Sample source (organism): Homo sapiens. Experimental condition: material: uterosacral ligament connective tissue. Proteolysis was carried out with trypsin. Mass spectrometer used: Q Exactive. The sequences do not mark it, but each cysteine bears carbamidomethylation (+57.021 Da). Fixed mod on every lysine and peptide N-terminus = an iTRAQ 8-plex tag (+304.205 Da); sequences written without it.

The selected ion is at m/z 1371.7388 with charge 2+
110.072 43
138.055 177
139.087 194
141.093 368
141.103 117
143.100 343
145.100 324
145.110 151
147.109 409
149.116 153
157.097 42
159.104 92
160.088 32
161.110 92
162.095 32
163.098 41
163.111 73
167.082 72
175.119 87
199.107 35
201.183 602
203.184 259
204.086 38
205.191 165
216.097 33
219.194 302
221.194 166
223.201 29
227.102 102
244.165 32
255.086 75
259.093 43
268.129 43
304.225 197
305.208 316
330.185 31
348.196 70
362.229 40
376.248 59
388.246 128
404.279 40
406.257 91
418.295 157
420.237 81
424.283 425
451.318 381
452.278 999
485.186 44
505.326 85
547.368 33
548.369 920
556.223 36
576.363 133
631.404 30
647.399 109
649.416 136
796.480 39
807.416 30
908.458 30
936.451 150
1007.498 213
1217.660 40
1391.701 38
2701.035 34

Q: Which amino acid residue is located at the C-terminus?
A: Lysine, K.

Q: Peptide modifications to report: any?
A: No.

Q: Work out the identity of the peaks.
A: 452.28 [b1+], 548.37 [y2+], 424.28 [a1+], 451.32 [y1+], 1007.50 [b6+], 936.45 [b5+], 649.42 [y3+], 485.19 [int PEEE], 796.48 [y4+], 1391.70 [b10+], 556.22 [int PEEEA], 908.46 [a5+], 807.42 [b4+], 631.40 [y3-H2O+]

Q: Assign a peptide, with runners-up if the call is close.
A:
1. FPEEEAPSTVLSQNLFTPK (0.99)

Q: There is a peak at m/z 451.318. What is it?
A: The identity of the m/z 451.318 peak is y1+: the last residue (K), charge 1+.

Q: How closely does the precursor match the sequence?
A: The m/z calculates to 1371.7441, so the error is -3.9 ppm.